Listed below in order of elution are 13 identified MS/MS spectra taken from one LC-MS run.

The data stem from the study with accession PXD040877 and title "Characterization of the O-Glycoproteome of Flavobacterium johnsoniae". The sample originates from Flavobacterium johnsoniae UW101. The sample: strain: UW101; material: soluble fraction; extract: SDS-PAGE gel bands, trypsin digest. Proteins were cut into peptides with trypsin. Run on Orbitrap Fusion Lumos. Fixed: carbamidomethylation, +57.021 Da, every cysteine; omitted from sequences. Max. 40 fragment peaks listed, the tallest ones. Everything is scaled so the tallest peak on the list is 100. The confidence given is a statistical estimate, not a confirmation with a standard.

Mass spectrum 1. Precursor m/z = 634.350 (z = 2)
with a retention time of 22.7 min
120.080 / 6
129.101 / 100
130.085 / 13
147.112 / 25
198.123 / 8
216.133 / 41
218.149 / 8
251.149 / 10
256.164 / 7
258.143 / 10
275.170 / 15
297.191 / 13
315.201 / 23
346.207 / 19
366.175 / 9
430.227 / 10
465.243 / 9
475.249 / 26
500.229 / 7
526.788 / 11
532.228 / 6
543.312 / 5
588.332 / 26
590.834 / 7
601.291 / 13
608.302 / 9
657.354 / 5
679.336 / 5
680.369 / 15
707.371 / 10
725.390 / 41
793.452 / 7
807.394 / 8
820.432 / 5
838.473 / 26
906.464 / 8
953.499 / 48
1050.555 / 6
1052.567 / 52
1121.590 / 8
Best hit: SKVDLHIEAGAK - confident
Theoretical neutral mass: 1266.6932 Da; Source protein: Polygalacturonase-like protein Glycoside hydrolase family 28 (Fjoh_3114, A5FF89); Position in protein: 74-85; Protein's organism: Flavobacterium johnsoniae; Precursor neutral mass: 1266.685 Da; Residues whose order the peaks leave open: none
Marked peaks: 129.101 (y1-H2O); 130.085 (y1-NH3); 147.112 (y1); 198.123 (b2-H2O); 216.133 (b2); 218.149 (y2); 251.149 (internal LH); 258.143 (y3-NH3); 275.170 (y3); 297.191 (b3-H2O); 315.201 (b3); 346.207 (y4); 366.175 (internal DLH); 430.227 (b4); 465.243 (internal VDLH); 475.249 (y5); 526.788 (y10^2); 543.312 (b5); 588.332 (y6); 590.834 (y11^2); 680.369 (b6); 725.390 (y7); 793.452 (b7); 838.473 (y8); 953.499 (y9); 1050.555 (b10); 1052.567 (y10); 1121.590 (b11)

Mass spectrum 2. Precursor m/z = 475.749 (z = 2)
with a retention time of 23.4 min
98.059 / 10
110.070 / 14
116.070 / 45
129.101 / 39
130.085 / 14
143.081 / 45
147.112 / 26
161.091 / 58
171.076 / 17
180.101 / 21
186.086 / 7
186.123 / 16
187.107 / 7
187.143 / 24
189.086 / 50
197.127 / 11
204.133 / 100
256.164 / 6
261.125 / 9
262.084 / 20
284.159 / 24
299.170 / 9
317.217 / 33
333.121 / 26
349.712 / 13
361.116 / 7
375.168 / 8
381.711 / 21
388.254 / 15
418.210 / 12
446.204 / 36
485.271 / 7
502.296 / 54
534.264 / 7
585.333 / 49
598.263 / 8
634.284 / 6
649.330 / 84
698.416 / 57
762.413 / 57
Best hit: STLM[+15.9949]NAIGK - confident
Theoretical neutral mass: 949.4903 Da; Source protein: GTPase HflX (hflX, A5FKR3); Position in protein: 213-221; Protein's organism: Flavobacterium johnsoniae; Precursor neutral mass: 949.483 Da; Residues whose order the peaks leave open: S1-T2
Marked peaks: 129.101 (y1-H2O); 130.085 (y1-NH3); 147.112 (y1); 161.091 (a2); 171.076 (b2-H2O); 186.086 (internal NA); 186.123 (y2-H2O); 187.107 (y2-NH3); 189.086 (b2); 204.133 (y2); 261.125 (internal LM[+15.9949]); 262.084 (internal M[+15.9949]N); 284.159 (b3-H2O); 299.170 (internal NAI); 317.217 (y3); 333.121 (internal M[+15.9949]NA); 349.712 (y7-CH4SO^2); 375.168 (internal LM[+15.9949]N); 381.711 (y7^2); 388.254 (y4); 446.204 (internal LM[+15.9949]NA); 485.271 (y5-NH3); 502.296 (y5); 585.333 (y6-CH4SO); 634.284 (b6); 649.330 (y6); 698.416 (y7-CH4SO); 762.413 (y7)

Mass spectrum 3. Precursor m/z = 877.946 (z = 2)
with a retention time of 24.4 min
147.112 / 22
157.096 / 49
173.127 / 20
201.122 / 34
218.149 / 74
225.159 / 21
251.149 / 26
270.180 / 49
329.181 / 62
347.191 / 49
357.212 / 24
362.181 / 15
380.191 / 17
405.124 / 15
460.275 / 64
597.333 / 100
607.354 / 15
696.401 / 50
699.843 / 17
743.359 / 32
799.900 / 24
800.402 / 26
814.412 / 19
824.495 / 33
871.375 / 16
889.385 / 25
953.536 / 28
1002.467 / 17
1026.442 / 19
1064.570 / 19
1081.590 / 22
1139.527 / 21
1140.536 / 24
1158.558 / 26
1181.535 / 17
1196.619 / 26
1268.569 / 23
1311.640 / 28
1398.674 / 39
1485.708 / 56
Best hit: GVLSSDDQEKVHLEAK - confident
Theoretical neutral mass: 1753.8846 Da; Source protein: Conserved protein/domain typically associated with flavoprotein oxygenase DIM6/NTAB family-like protein (Fjoh_1593, A5FJK1); Position in protein: 257-272; Protein's organism: Flavobacterium johnsoniae; Precursor neutral mass: 1753.877 Da; Residues whose order the peaks leave open: G1-V2
Marked peaks: 147.112 (y1); 157.096 (b2); 201.122 (y2-NH3); 218.149 (y2); 251.149 (internal HL); 270.180 (b3); 329.181 (y3-H2O); 347.191 (y3); 357.212 (b4); 362.181 (internal HLE-H2O); 380.191 (internal HLE); 405.124 (internal SSDD); 460.275 (y4); 597.333 (y5); 696.401 (y6); 699.843 (y12^2); 743.359 (y13^2); 799.900 (y14^2); 800.402 (y14^2 isotope); 824.495 (y7); 953.536 (y8); 1064.570 (y9-NH3); 1081.590 (y9); 1158.558 (b11); 1196.619 (y10); 1311.640 (y11); 1398.674 (y12); 1485.708 (y13)

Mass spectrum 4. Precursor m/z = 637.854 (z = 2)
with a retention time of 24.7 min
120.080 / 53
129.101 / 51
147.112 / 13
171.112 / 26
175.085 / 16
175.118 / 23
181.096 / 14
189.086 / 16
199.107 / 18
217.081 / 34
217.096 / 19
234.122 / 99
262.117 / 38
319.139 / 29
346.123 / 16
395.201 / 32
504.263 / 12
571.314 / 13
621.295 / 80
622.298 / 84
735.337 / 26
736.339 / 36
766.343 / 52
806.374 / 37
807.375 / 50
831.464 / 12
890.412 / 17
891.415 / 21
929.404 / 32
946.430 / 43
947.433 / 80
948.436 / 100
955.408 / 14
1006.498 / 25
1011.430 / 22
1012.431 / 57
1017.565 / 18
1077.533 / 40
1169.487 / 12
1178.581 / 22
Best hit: KESVFLHLSSK - probable
Theoretical neutral mass: 1273.7030 Da; Source protein: Transcription termination factor-like protein (Fjoh_2202, A5FHT9); Position in protein: 46-56; Protein's organism: Flavobacterium johnsoniae; Precursor neutral mass: 1273.693 Da; Residues whose order the peaks leave open: K1-E2, S3-V4, F5-L6, H7-S10
Marked peaks: 120.080 (immonium F); 129.101 (y1-H2O); 147.112 (y1); 571.314 (y5); 831.464 (y7); 1017.565 (y9)
Likely also present: NFGM[+15.9949]ANPEGYR (2+, m/z 636.27): 175.118 (y1); 262.117 (b2); 319.139 (b3); 395.201 (y3); 621.295 (y5); 735.337 (y6); 806.374 (y7)

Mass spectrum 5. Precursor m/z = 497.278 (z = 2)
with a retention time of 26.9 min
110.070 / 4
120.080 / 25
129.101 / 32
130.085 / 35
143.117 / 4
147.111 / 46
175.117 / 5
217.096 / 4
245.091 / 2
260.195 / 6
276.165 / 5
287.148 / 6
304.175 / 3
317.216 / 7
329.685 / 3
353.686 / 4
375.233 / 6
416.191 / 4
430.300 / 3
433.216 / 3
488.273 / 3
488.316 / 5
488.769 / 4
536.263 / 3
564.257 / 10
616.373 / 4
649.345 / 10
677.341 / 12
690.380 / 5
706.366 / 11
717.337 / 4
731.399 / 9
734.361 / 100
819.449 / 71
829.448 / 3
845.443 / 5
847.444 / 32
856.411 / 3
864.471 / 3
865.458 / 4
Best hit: FREMLGIK - confident
Theoretical neutral mass: 992.5477 Da; Precursor neutral mass: 992.541 Da; Residues whose order the peaks leave open: F1-R2
Marked peaks: 120.080 (immonium F); 129.101 (y1-H2O); 130.085 (y1-NH3); 147.111 (y1); 260.195 (y2); 287.148 (b2-NH3); 304.175 (b2); 317.216 (y3); 416.191 (b3-NH3); 430.300 (y4); 433.216 (b3); 488.273 (p-H2O^2); 488.769 (p-NH3^2); 536.263 (a4); 564.257 (b4); 649.345 (a5); 677.341 (b5); 690.380 (y6); 706.366 (a6); 717.337 (b6-NH3); 734.361 (b6); 819.449 (a7); 847.444 (b7)
Likely also present: FNDQLVTR (2+, m/z 496.76): 175.117 (y1); 276.165 (y2); 375.233 (y3); 488.316 (y4); 616.373 (y5); 731.399 (y6); 845.443 (y7)

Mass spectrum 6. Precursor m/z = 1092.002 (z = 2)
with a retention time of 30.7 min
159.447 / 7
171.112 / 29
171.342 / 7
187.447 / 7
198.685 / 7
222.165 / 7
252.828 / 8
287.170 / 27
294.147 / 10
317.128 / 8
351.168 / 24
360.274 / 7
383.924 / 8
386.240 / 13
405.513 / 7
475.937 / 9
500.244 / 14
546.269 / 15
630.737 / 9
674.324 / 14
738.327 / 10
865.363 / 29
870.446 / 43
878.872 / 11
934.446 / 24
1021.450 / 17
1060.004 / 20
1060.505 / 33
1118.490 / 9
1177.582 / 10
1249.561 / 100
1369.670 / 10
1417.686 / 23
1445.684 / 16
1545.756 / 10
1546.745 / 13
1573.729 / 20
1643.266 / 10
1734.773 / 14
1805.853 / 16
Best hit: VAVDSYDDRIDPVGACVGM[+15.9949]K - probable
Theoretical neutral mass: 2182.0035 Da; Source protein: Transcription termination/antitermination protein NusA (nusA, A5FJF8); Position in protein: 239-258; Protein's organism: Flavobacterium johnsoniae; Precursor neutral mass: 2181.989 Da; Residues whose order the peaks leave open: V1-A2, V3-D8, I10-D11, P12-V13, G14-A15, C16-V17, M19-K20
Marked peaks: 171.112 (b2); 287.170 (y3-CH4SO); 294.147 (y2); 317.128 (internal CVG); 351.168 (y3); 386.240 (y4-CH4SO); 500.244 (internal DDRI); 546.269 (y5-CH4SO); 674.324 (y7-CH4SO); 738.327 (y7); 865.363 (b8); 870.446 (y9-CH4SO); 934.446 (y9); 1021.450 (b9); 1060.004 (p-CH4SO^2); 1060.505 (p-CH4SO^2 isotope); 1249.561 (b11); 1417.686 (a13); 1445.684 (b13); 1545.756 (a15); 1573.729 (b15)

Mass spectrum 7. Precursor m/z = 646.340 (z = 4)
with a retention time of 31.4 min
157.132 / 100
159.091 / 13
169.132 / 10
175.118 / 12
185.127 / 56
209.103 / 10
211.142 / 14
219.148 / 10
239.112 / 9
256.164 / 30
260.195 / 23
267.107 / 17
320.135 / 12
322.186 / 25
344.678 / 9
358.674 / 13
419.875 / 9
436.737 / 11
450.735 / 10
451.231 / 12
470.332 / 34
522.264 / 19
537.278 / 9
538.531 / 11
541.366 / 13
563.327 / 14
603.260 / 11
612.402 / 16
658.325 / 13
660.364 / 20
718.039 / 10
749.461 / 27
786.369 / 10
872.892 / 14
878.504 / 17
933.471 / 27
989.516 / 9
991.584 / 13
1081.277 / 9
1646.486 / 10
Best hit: AIAIHEAGHATVSWM[+15.9949]LEHAAPLIK - probable
Theoretical neutral mass: 2581.3475 Da; Source protein: ATP-dependent zinc metalloprotease FtsH (ftsH, A5FGN4); Position in protein: 451-474; Protein's organism: Flavobacterium johnsoniae; Precursor neutral mass: 2581.331 Da; Residues whose order the peaks leave open: A1-I2, I4-H9, A10-M15, P21-L22, I23-K24
Marked peaks: 157.132 (a2); 159.091 (immonium W); 185.127 (b2); 209.103 (internal HA); 211.142 (internal PL); 239.112 (internal HE-CO); 256.164 (b3); 260.195 (y2); 267.107 (internal HE); 322.186 (internal AIH); 450.735 (b9^2); 470.332 (y4); 541.366 (y5); 612.402 (y6); 749.461 (y7); 878.504 (y8); 991.584 (y9)

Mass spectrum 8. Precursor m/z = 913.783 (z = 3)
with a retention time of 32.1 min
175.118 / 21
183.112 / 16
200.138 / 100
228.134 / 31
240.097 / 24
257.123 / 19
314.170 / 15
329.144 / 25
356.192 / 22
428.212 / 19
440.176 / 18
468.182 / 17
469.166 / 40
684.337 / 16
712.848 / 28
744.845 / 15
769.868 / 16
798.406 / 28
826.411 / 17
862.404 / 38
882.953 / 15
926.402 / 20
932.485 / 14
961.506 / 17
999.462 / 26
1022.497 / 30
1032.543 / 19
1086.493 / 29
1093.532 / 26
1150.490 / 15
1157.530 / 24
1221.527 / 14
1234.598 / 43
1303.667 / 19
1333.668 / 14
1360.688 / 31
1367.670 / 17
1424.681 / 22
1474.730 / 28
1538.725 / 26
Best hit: NIQQNDVVIINGPIASHGM[+15.9949]AIM[+15.9949]SER - probable
Theoretical neutral mass: 2738.3480 Da; Source protein: Hydrogenase expression/formation protein HypE (Fjoh_3902, A5FD00); Position in protein: 161-185; Protein's organism: Flavobacterium johnsoniae; Precursor neutral mass: 2738.327 Da; Residues whose order the peaks leave open: N1-I2, Q4-N11, G12-I14, S16-H17, G18-E24
Marked peaks: 175.118 (y1); 200.138 (a2); 228.134 (b2); 314.170 (internal DVV); 329.144 (internal NDV); 356.192 (b3); 428.212 (internal NDVV); 712.848 (y14-CH4SO^2); 744.845 (y14^2); 862.404 (y8-CH4SO); 926.402 (y8); 999.462 (y9-CH4SO); 1086.493 (y10-CH4SO); 1150.490 (y10); 1157.530 (y11-CH4SO); 1221.527 (y11); 1367.670 (y13-CH4SO); 1424.681 (y14-CH4SO); 1538.725 (y15-CH4SO)

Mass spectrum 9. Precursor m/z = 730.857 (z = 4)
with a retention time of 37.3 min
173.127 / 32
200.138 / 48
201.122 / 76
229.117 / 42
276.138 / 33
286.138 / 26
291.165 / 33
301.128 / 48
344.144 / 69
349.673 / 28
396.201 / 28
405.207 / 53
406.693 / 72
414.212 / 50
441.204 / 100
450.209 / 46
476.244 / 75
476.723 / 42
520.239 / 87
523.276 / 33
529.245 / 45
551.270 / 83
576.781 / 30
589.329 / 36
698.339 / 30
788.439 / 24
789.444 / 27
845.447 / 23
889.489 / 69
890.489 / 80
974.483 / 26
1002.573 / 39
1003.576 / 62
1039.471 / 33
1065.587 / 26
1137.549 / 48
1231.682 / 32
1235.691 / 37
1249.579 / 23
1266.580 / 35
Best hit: HYLHFNSASLVDAAKEYEQQLANGSK - confident
Theoretical neutral mass: 2919.4151 Da; Source protein: Deoxyhypusine synthase (Fjoh_2810, A5FG35); Position in protein: 12-37; Protein's organism: Flavobacterium johnsoniae; Precursor neutral mass: 2919.399 Da; Residues whose order the peaks leave open: H1-Y2, A8-S9, L10-K15, G24-K26
Marked peaks: 173.127 (internal SL-CO); 200.138 (internal AK); 201.122 (internal SL); 276.138 (b4^2); 286.138 (internal VDA); 291.165 (y3); 301.128 (b2); 349.673 (b5^2); 396.201 (b3-H2O); 405.207 (y4); 406.693 (b6^2); 414.212 (b3); 441.204 (b7-H2O^2); 450.209 (b7^2); 476.244 (y5); 476.723 (b8-H2O^2); 520.239 (b9-H2O^2); 523.276 (a4); 529.245 (b9^2); 551.270 (b4); 576.781 (b10-H2O^2); 589.329 (y6); 698.339 (b5); 845.447 (y8); 974.483 (y9); 1039.471 (b9-H2O); 1137.549 (y10); 1266.580 (y11)

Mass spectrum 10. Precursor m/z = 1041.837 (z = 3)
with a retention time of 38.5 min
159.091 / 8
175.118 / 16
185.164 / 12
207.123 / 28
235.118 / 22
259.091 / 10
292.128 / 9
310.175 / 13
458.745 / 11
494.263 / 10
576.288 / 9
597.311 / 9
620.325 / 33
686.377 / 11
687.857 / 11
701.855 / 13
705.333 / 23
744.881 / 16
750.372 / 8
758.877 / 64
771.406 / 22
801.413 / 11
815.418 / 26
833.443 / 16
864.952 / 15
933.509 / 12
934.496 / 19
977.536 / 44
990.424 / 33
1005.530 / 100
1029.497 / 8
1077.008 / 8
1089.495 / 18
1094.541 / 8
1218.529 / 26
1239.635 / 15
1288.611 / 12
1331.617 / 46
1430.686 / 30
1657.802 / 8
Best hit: RLSESLFTAPHYNLVIEVSM[+15.9949]DEAMQAR - probable
Theoretical neutral mass: 3122.5165 Da; Source protein: Dihydrolipoamide acetyltransferase component of pyruvate dehydrogenase complex (Fjoh_1552, A5FJN7); Position in protein: 337-363; Protein's organism: Flavobacterium johnsoniae; Precursor neutral mass: 3122.489 Da; Residues whose order the peaks leave open: R1-L6, P10-H11, I16-D21, A23-A26
Marked peaks: 175.118 (y1); 207.123 (internal PH-CO); 235.118 (internal PH); 458.745 (b8-H2O^2); 494.263 (b9-H2O^2); 576.288 (y5); 620.325 (b11^2); 686.377 (b6); 701.855 (b12^2); 705.333 (y6); 758.877 (b13^2); 815.418 (b14^2); 833.443 (b7); 864.952 (b15^2); 934.496 (b8); 977.536 (a9); 990.424 (y9-CH4SO); 1005.530 (b9); 1089.495 (y10-CH4SO); 1218.529 (y11-CH4SO); 1239.635 (b11); 1331.617 (y12-CH4SO); 1430.686 (b25-H2O^2); 1657.802 (y15-CH4SO)

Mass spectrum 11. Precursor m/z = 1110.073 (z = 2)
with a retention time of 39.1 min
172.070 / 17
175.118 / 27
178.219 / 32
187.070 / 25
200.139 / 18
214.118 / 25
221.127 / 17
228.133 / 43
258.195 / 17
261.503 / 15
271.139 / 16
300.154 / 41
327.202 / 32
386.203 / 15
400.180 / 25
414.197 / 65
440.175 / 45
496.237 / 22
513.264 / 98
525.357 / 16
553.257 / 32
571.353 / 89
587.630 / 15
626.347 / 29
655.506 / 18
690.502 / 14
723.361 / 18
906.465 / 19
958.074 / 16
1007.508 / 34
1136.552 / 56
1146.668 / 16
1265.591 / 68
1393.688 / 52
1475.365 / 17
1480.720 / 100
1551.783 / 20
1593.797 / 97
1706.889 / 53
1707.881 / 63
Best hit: DAINVILSKEETYGDISPVR - confident
Theoretical neutral mass: 2218.1481 Da; Source protein: tRNA-2-methylthio-N(6)-dimethylallyladenosine synthase (miaB, A5FIU2); Position in protein: 143-162; Protein's organism: Flavobacterium johnsoniae; Precursor neutral mass: 2218.131 Da; Residues whose order the peaks leave open: D1-A2, Y13-D15, I16-V19
Marked peaks: 175.118 (y1); 187.070 (b2); 200.139 (internal IN-CO); 214.118 (internal NV); 228.133 (internal IN); 300.154 (b3); 327.202 (internal INV); 386.203 (a4); 414.197 (b4); 496.237 (b5-NH3); 513.264 (b5); 571.353 (y5); 626.347 (b6); 906.465 (y8); 1007.508 (y9); 1136.552 (y10); 1265.591 (y11); 1393.688 (y12); 1480.720 (y13); 1593.797 (y14); 1706.889 (y15); 1707.881 (y15 isotope)

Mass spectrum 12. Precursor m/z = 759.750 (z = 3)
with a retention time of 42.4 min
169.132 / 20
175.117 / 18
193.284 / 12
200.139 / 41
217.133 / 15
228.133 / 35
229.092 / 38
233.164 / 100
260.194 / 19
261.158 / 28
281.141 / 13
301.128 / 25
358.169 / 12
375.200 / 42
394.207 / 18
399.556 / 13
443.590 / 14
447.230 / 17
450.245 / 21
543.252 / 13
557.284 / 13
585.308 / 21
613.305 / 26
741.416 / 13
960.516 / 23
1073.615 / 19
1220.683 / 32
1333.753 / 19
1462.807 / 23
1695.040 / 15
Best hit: FININNVELFIEKEADKIK - probable
Theoretical neutral mass: 2276.2416 Da; Source protein: Phenazine biosynthesis protein PhzF family (Fjoh_2294, A5FHK5); Position in protein: 92-110; Protein's organism: Flavobacterium johnsoniae; Precursor neutral mass: 2276.228 Da; Residues whose order the peaks leave open: F1-I2, I4-V7, E12-K17, I18-K19
Marked peaks: 200.139 (internal IN-CO); 228.133 (internal IN); 229.092 (internal NN); 233.164 (a2); 260.194 (y2); 261.158 (b2); 358.169 (b3-NH3); 375.200 (b3); 585.308 (b5-NH3); 960.516 (y8); 1073.615 (y9); 1220.683 (y10); 1333.753 (y11); 1462.807 (y12)

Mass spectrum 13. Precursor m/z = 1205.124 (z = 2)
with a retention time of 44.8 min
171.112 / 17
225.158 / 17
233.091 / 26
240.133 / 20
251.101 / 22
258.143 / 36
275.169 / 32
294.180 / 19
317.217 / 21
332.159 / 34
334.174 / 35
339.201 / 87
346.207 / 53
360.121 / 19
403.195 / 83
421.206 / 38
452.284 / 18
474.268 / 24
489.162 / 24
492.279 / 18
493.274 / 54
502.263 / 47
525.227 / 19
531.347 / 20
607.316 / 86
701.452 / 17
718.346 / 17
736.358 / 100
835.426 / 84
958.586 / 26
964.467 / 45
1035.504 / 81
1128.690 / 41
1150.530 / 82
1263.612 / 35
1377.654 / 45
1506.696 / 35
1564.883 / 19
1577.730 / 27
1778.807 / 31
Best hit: DKPM[+15.9949]DELSSYVGISGLGLTLGIK - probable
Theoretical neutral mass: 2408.2509 Da; Source protein: Outer membrane protein beta-barrel domain-containing protein (Fjoh_1311, A5FKD0); Position in protein: 283-305; Protein's organism: Flavobacterium johnsoniae; Precursor neutral mass: 2408.233 Da; Residues whose order the peaks leave open: D1-L7, S8-V11, G12-I13, S14-L16, G17-L18, T19-L20, G21-K23
Marked peaks: 317.217 (y3); 531.347 (y5); 701.452 (y7); 958.586 (y10); 1128.690 (y12); 1564.883 (y16)
Likely also present: GLYSVLSNAENLDAEVENFAQK (2+, m/z 1206.08): 171.112 (b2); 275.169 (y2); 334.174 (b3); 346.207 (y3); 421.206 (b4); 493.274 (y4); 607.316 (y5); 736.358 (y6); 835.426 (y7); 964.467 (y8); 1035.504 (y9); 1150.530 (y10); 1263.612 (y11); 1377.654 (y12); 1506.696 (y13); 1577.730 (y14); 1778.807 (y16)